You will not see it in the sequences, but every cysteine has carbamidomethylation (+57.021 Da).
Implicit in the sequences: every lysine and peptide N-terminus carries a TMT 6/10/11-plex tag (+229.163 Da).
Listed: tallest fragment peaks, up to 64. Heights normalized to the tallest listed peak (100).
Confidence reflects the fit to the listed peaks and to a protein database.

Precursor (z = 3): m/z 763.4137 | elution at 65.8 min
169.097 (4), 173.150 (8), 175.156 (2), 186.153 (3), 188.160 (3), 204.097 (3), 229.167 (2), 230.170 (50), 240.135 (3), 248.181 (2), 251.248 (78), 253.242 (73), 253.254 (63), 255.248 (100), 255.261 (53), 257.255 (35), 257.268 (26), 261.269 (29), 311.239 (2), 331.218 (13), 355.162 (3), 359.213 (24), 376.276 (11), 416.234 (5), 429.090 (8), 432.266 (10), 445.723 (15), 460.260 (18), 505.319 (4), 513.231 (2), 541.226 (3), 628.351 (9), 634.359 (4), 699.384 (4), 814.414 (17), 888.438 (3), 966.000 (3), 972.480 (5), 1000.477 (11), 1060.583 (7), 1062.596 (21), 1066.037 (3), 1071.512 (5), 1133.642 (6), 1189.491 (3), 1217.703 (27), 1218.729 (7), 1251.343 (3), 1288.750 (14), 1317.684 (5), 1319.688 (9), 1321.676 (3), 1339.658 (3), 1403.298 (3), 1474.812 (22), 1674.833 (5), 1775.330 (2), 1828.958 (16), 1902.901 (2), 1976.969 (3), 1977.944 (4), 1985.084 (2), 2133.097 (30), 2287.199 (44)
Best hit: ETPAADGEAPKEEEK
Estimated confidence: 99%
PTMs: only the fixed ones
Bonds covered: 10 of 14
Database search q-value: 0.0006
Precursor neutral mass: 2287.219 Da
Residues the ladder does not order: P3-A4, G7-E8, P10-E12
Peaks accounted for:
  376.276 y1
  505.319 y2
  634.359 y3
  1217.703 y6
  1288.750 y7
  1474.812 y9
  1828.958 y13
  359.213 b1
  460.260 b2
  628.351 b4
  699.384 b5
  814.414 b6
  1000.477 b8
  1071.512 b9
  331.218 a1
  432.266 a2
  972.480 a8
  240.135 PAA internal
  355.162 PAAD internal
  541.226 PAADGE internal
  230.170 intact tag

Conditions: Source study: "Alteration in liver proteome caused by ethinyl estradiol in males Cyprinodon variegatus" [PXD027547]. The sample originates from Cyprinodon variegatus. Enzyme: trypsin. Data acquired on LTQ Orbitrap Elite.